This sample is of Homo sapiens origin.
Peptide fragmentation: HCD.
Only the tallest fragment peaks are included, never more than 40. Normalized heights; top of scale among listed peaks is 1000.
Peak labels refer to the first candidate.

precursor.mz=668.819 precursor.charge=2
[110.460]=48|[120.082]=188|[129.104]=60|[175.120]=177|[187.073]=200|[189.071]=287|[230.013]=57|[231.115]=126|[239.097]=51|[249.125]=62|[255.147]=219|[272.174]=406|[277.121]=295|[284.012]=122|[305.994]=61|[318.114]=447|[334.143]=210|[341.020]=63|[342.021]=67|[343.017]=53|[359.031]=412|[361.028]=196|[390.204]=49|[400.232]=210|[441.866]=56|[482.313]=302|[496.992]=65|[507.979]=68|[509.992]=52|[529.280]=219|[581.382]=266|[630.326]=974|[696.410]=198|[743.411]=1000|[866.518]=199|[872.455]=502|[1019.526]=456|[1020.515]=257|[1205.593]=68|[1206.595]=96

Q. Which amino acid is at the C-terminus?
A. Arginine [R].

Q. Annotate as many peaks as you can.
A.
* 743.41 = y6
* 630.33 = y5
* 872.46 = y7
* 1019.53 = y8
* 318.11 = b3
* 272.17 = y2
* 277.12 = internal-EF
* 189.07 = b2
* 529.28 = y4
* 255.15 = y2-NH3
* 400.23 = y3
* 334.14 = internal-GEF
* 187.07 = internal-GE
* 120.08 = F immonium
* 175.12 = y1
* 1206.60 = y10 iso1
* 1205.59 = y10
* 249.13 = internal-EF-CO
* 390.20 = internal-FEI

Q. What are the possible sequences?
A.
1. MGEFEITEQPR (0.99)

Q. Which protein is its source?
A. Protein OSCP1 (OSCP1, Q8WVF1), residues 363 to 373.

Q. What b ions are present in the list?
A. b2 and b3.

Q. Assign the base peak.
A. m/z 743.411 is labelled y6, which refers to the last 6 residues (ITEQPR), charge 1+.

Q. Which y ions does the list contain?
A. y1, y2, y3, y4, y5, y6, y7, y8 and y10.